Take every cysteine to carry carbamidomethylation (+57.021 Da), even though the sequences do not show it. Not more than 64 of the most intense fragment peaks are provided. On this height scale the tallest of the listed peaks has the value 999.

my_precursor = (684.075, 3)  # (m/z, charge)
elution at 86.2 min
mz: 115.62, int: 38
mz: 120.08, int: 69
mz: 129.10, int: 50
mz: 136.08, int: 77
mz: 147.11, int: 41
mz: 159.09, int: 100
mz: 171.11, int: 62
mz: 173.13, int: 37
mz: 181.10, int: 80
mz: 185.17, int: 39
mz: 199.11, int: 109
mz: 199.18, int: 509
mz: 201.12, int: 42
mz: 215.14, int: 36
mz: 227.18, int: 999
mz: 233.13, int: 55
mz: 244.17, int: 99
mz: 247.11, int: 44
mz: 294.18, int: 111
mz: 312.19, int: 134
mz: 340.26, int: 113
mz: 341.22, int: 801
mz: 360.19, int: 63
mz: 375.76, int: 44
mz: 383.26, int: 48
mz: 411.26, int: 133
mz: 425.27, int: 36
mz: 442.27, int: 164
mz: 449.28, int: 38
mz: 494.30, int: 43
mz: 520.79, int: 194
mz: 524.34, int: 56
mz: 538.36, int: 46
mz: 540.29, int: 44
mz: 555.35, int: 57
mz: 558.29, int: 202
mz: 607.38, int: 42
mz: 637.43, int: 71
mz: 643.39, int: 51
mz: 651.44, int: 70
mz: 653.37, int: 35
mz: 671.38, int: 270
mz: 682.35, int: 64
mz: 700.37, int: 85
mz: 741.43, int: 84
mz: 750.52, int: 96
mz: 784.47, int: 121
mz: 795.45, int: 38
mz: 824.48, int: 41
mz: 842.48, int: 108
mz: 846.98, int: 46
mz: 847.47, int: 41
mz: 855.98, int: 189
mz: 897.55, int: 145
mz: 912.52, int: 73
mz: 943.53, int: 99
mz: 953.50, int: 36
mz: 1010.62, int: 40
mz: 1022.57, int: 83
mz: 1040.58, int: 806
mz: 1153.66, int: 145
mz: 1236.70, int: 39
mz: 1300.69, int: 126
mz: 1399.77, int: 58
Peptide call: ILIPTLVM[Oxidation]LPTTWLTPPK
ID confidence: 99%
Molecular formula: C99H164N20O24S
Calculated monoisotopic mass: 2049.1948 Da
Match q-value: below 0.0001
Protein: NADH-ubiquinone oxidoreductase chain 4 (ND4, C7S7B5)
Order taken from the database: P4-T5
Ion assignments:
147.11 y1
244.17 y2
341.22 y3
171.11 y3^2+
442.27 y4
555.35 y5
741.43 y6
842.48 y7
943.53 y8
1040.58 y9
520.79 y9^2+
1153.66 y10
1300.69 y11
1399.77 y12
855.98 y15^2+
912.52 y16^2+
227.18 b2
340.26 b3
538.36 b5
651.44 b6
750.52 b7
897.55 b8
129.10 y1-H2O
1022.57 y9-H2O
1236.70 y11-CH4SO
846.98 y15-H2O^2+
847.47 y15-NH3^2+
199.18 a2
181.10 internal PT-H2O
199.11 internal PT
215.14 internal TL
247.11 internal VM[Oxidation]
294.18 internal IPT-H2O
312.19 internal IPT
360.19 internal LVM[Oxidation]
411.26 internal PTLV
425.27 internal LIPT
558.29 internal PTLVM[Oxidation]
671.38 internal PTLVM[Oxidation]L
700.37 internal PTTWLT
159.09 Imm-W

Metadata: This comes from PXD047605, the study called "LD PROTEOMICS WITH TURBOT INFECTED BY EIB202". Species of origin: Scophthalmus maximus. The sample: material: liver lipid droplets; time: 48 hours post-injection; treatment: PBS injection (control). The digest was prepared with trypsin. Data were collected with HCD fragmentation on Q Exactive HF.